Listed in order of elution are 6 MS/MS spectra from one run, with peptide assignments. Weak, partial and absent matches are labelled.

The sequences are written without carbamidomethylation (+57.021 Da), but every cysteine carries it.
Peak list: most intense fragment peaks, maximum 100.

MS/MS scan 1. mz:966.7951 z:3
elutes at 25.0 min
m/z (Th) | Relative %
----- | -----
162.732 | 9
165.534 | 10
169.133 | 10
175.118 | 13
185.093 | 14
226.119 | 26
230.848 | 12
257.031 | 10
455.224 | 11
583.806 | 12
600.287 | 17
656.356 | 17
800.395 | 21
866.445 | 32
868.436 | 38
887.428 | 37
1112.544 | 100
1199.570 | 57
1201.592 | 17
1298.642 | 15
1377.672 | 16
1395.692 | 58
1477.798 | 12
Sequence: SPSQQRLS[Phospho]PQGQQPVSPQSGSPQQQR as its M+1 isotope
Certainty: likely, 65%
Other candidates: SPS[Phospho]QQRLSPQGQQPVSPQSGSPQQQR as its M+1 isotope [long shot, 20%]; S[Phospho]PSQQRLSPQGQQPVSPQSGSPQQQR as its M+1 isotope [long shot, 5%]
Peak assignments for the first candidate: 175.118 -> y1 +R; 656.356 -> y5; 800.395 -> y7 +GS; 887.428 -> y8 +S; 1112.544 -> y10 +PQ; 1199.570 -> y11 +S; 600.287 -> y11 2+; 1298.642 -> y12 +V; 1395.692 -> y13 +P; 185.093 -> b2 +SP; 1377.672 -> y13-H2O; 866.445 -> b8-H3PO4; 226.119 -> int(PQ)

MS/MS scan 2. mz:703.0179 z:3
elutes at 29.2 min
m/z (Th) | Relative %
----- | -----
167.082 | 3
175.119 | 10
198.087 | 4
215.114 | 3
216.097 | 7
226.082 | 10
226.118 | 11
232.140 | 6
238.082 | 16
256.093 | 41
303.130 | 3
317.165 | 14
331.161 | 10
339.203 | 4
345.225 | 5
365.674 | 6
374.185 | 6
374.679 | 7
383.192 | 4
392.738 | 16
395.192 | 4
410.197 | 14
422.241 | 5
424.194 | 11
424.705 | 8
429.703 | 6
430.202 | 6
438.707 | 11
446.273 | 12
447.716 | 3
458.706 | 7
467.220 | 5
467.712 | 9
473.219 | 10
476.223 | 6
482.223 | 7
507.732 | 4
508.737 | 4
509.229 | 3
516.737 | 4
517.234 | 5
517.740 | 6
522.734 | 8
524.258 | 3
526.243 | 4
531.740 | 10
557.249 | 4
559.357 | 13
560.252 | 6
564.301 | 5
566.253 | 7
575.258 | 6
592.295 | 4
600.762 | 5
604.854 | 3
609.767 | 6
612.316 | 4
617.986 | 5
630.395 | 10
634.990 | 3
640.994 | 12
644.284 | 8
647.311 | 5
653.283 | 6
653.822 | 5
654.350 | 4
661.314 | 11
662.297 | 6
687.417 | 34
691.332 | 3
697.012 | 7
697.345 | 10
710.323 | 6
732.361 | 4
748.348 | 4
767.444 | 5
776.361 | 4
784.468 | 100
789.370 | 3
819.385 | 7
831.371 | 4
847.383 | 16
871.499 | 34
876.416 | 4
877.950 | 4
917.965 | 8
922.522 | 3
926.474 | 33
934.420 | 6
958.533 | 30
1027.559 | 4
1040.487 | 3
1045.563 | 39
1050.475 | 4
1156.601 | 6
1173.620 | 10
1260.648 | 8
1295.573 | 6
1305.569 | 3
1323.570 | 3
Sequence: DAS[Dehydrated]PGRGSHSQSSSPGALTLGR
Certainty: toss-up, 50%
Other candidates: D[Dehydrated]ASPGRGSHSQSSSPGALTLGR [toss-up, 40%]
Peak assignments for the first candidate: 175.119 -> y1 +R; 232.140 -> y2 +G; 345.225 -> y3 +L; 446.273 -> y4 +T; 559.357 -> y5 +L; 630.395 -> y6 +A; 687.417 -> y7 +G; 784.468 -> y8 +P; 392.738 -> y8 2+; 871.499 -> y9 +S; 958.533 -> y10 +S; 1045.563 -> y11 +S; 1173.620 -> y12 +Q; 1260.648 -> y13 +S; 877.950 -> y18 2+; 926.474 -> y19 2+ +P; 617.986 -> y19 3+; 640.994 -> y20 3+ +S[Dehydrated]; 256.093 -> b3 +DAS[Dehydrated]; 710.323 -> b8; 847.383 -> b9 +H; 424.194 -> b9 2+; 934.420 -> b10 +S; 467.712 -> b10 2+; 531.740 -> b11 2+ +Q; 575.258 -> b12 2+ +S; 1323.570 -> b14 +SS; 215.114 -> y2-NH3; 767.444 -> y8-NH3; 1027.559 -> y11-H2O; 1156.601 -> y12-NH3; 917.965 -> y19-NH3 2+; 238.082 -> b3-H2O; 458.706 -> b10-H2O 2+; 522.734 -> b11-H2O 2+; 566.253 -> b12-H2O 2+; 609.767 -> b13-H2O 2+; 1305.569 -> b14-H2O; 653.283 -> b14-H2O 2+; 819.385 -> a9; 1295.573 -> a14; 697.012 -> parent-H2O 3+; 697.345 -> parent-NH3 3+; 167.082 -> int(S[Dehydrated]P); 198.087 -> int(SQ-H2O); 216.097 -> int(SQ); 226.118 -> int(PGA); 303.130 -> int(SQS); 339.203 -> int(PGAL); 592.295 -> int(PGRGSH)

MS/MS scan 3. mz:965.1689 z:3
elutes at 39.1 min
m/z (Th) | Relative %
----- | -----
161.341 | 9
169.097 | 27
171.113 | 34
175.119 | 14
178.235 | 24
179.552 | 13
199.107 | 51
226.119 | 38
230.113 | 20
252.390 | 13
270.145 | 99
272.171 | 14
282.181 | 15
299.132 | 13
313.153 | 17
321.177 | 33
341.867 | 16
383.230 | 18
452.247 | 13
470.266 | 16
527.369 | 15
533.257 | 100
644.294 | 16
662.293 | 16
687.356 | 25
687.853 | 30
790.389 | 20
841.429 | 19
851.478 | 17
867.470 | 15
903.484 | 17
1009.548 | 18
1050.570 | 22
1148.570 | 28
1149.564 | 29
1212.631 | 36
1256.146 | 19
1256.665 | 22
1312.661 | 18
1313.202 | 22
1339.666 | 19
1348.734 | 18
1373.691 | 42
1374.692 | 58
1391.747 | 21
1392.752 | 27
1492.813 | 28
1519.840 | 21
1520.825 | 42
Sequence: TPALSPQRPLTTQ[Deamidated]QPQSGTLKEPDSSK
Certainty: likely, 65%
Other candidates: TPALSPQRPLTTQQ[Deamidated]PQSGTLKEPDSSK [long shot, 20%]; none of these [long shot, 15%]
Peak assignments for the first candidate: 321.177 -> y3 +SSK; 533.257 -> y5 +PD; 662.293 -> y6 +E; 790.389 -> y7 +K; 903.484 -> y8 +L; 452.247 -> y8 2+; 1148.570 -> y11 +SGT; 1373.691 -> y13 +PQ; 687.356 -> y13 2+; 1212.631 -> y22 2+; 1256.146 -> y23 2+ +S; 1312.661 -> y24 2+ +L; 199.107 -> b2 +TP; 270.145 -> b3 +A; 383.230 -> b4 +L; 470.266 -> b5 +S; 851.478 -> b8 +PQR; 1392.752 -> b13; 1520.825 -> b14 +Q; 644.294 -> y6-H2O; 1339.666 -> y25-NH3 2+; 171.113 -> a2; 1492.813 -> a14; 169.097 -> int(PA); 226.119 -> int(PQ); 282.181 -> int(PAL); 313.153 -> int(SPQ); 687.853 -> y13 2+ isotope; 1149.564 -> y11 isotope; 1374.692 -> y13 isotope

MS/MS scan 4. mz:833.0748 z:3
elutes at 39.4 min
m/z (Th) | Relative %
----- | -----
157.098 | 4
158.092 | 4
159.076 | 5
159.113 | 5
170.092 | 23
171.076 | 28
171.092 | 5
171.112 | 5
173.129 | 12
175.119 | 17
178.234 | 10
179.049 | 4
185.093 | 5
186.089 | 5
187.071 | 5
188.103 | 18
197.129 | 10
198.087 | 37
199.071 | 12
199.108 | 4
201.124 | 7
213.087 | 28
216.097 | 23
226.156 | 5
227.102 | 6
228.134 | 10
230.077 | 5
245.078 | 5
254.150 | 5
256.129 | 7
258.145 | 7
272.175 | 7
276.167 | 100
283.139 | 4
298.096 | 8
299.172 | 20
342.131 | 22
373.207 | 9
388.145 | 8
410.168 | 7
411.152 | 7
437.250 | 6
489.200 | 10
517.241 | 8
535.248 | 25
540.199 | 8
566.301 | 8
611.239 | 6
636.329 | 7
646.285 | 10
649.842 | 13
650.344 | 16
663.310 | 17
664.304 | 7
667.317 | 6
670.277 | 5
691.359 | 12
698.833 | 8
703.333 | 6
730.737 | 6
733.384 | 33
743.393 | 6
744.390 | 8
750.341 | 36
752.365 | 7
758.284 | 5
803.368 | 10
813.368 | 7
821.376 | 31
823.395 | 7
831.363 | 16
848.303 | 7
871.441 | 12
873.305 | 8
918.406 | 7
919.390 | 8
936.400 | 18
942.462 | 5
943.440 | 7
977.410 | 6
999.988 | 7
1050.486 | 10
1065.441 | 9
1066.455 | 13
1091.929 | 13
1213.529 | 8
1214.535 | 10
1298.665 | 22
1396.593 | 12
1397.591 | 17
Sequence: GLVVT[Phospho]GGT[Phospho]RGRAGIVRPGS[Phospho]PPPR
Certainty: long shot, 30%
Other candidates: VPGSAEGQLEPETAAEEVERRSR [long shot, 15%]; none of these [toss-up, 55%]
Peak assignments for the first candidate: 175.119 -> y1 +R; 272.175 -> y2 +P; 943.440 -> y8; 171.112 -> b2 +GL; 664.304 -> b7; 1214.535 -> b11; 158.092 -> y1-NH3; 646.285 -> b7-H2O

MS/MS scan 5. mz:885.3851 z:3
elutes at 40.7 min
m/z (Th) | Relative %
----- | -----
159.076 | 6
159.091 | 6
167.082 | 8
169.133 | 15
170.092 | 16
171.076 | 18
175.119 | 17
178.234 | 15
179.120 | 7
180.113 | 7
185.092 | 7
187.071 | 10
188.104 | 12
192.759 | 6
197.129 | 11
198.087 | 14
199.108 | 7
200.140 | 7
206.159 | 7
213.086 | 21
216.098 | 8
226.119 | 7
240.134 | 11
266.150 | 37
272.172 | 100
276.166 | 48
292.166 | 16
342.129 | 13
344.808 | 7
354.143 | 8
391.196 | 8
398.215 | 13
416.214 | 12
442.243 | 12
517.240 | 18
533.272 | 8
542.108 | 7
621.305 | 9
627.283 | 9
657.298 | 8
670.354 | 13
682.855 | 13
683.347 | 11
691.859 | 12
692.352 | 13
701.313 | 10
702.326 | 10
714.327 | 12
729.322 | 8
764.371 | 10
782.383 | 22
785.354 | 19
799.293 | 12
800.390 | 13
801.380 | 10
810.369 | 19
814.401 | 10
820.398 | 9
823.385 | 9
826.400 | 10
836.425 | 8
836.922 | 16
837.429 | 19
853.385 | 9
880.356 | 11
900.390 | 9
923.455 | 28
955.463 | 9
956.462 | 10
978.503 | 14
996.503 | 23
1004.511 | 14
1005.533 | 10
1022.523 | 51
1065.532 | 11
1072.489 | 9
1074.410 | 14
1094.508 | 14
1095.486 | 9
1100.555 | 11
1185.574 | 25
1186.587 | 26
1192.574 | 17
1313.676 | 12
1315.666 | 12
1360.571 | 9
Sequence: AKTDHGAEIVY[Phospho]KS[Phospho]PVVSGDTS[Phospho]PR
Certainty: likely, 80%
Other candidates: AKTDHGAEIVYKS[Phospho]PVVS[Phospho]GDTS[Phospho]PR [long shot, 10%]
Peak assignments for the first candidate: 175.119 -> y1 +R; 272.172 -> y2 +P; 799.293 -> y7; 1094.508 -> y10 +PVV; 200.140 -> b2 +AK; 416.214 -> b4 +TD; 810.369 -> b8; 923.455 -> b9 +I; 1022.523 -> b10 +V; 442.243 -> y4-H3PO4; 701.313 -> y7-H3PO4; 800.390 -> y8-H3PO4; 880.356 -> y8-H2O; 996.503 -> y10-H3PO4; 1004.511 -> b10-H2O; 782.383 -> a8; 354.143 -> int(TDH)

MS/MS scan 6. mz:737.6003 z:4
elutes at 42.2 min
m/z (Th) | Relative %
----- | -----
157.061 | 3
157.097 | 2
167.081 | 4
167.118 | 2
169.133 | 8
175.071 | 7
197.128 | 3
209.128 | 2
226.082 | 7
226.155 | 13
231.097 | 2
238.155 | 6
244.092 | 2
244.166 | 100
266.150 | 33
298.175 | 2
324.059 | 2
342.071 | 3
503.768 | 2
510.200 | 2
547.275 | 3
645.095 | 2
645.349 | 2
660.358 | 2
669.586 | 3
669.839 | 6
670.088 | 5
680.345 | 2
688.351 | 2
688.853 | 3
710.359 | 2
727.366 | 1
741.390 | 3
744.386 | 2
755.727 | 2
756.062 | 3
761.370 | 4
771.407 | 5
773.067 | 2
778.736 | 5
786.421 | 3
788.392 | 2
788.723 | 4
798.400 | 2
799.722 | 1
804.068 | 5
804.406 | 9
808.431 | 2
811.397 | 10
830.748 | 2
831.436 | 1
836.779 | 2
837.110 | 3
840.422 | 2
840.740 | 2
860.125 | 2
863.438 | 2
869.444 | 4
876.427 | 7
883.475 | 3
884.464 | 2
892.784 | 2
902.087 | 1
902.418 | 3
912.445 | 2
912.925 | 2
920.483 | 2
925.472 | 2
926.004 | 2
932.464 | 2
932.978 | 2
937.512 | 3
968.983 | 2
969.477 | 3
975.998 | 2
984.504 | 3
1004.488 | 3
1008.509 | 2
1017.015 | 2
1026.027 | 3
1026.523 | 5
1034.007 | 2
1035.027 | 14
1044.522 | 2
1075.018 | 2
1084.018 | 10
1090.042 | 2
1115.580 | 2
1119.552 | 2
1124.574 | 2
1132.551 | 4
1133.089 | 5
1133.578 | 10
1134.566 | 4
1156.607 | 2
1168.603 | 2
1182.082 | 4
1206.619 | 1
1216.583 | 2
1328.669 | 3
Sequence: unknown

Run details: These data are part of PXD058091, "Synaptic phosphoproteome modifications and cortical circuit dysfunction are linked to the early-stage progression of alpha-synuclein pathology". Taxonomy: Mus musculus. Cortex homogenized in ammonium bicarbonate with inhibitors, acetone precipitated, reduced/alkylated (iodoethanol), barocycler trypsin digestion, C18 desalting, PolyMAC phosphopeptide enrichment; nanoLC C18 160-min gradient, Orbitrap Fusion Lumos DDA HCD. The peptides come from proteins digested with trypsin. Precursors were fragmented using HCD; instrument: Orbitrap Fusion Lumos.